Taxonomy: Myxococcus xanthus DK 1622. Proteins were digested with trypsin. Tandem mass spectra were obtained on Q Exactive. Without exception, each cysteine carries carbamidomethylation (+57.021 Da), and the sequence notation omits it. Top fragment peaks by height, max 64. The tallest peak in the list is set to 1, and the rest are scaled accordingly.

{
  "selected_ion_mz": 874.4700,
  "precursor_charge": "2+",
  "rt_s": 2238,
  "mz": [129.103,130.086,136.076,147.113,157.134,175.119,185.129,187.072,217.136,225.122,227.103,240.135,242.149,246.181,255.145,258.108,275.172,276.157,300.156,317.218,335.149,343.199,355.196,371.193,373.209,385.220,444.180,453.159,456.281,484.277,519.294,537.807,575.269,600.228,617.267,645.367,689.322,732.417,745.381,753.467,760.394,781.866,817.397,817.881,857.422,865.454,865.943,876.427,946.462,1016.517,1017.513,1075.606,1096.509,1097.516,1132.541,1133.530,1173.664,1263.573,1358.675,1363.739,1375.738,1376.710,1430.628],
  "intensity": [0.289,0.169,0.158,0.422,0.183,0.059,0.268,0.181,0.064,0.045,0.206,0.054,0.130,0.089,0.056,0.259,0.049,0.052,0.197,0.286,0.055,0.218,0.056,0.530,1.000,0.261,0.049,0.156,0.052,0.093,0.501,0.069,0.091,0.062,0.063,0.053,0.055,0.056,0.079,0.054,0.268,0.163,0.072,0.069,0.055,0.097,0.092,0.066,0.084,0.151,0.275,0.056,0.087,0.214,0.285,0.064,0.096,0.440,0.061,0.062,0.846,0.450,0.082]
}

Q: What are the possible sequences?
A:
- IRDPIHGTIAVSDPEK [99%]

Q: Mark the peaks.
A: 147.11 is y1 +K; 276.16 is y2 +E; 373.21 is y3 +P; 575.27 is y5 +SD; 745.38 is y7 +AV; 1016.52 is y10 +GTI; 1363.74 is y13 +PIH; 385.22 is b3 +IRD; 732.42 is b6 +PIH; 537.81 is b10^2; 1173.66 is b11 +V; 1375.74 is b13 +SD; 129.10 is y1-H2O; 130.09 is y1-NH3; 355.20 is y3-H2O; 343.20 is int GTIA

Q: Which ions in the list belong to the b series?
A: b3, b6, b10, b11 and b13.

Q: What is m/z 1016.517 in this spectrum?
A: The signal at m/z 1016.517 corresponds to y10, namely the last 10 residues (GTIAVSDPEK), charge 1+.